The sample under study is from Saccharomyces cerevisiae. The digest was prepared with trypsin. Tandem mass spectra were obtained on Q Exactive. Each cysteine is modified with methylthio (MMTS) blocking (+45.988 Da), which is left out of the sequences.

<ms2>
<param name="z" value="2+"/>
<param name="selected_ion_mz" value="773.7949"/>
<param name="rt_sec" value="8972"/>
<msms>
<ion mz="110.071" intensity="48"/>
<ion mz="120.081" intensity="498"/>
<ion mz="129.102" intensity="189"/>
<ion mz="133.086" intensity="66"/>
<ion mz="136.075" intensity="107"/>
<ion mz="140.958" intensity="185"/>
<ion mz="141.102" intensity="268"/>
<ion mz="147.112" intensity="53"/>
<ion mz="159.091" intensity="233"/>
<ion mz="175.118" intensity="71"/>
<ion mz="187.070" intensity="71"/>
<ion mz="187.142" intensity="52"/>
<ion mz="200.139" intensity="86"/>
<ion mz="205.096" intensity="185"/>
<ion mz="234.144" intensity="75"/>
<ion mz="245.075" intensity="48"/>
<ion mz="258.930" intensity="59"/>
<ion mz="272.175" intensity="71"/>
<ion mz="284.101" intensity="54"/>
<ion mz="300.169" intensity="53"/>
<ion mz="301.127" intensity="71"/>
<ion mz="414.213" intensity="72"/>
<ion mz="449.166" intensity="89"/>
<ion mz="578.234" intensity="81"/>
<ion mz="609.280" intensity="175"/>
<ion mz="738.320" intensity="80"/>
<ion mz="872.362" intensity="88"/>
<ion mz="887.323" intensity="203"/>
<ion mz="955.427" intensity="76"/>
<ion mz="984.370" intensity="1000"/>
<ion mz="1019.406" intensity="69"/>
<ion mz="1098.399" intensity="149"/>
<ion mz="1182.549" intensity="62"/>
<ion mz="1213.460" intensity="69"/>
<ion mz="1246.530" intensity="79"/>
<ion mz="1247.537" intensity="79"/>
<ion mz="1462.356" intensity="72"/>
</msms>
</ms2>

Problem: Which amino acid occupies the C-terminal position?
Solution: Arginine, written R.

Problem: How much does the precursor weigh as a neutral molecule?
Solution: From (m/z − 1.00728) × 2 we get 1545.575 Da.

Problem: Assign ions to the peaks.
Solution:
y1+ 175.118
y5+ 609.280
y6+ 738.320
y7+ 887.323
y8+ 984.370
y9+ 1098.399
y10+ 1213.460
b2+ 205.096
b4+ 449.166
internal GE 187.070
internal ED 245.075
imm F 120.081

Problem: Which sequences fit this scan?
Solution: FGEDNPCETLCAR, confident

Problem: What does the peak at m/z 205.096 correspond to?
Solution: The ion at m/z 205.096 is b2+, corresponding to the first 2 residues (FG), charge 1+.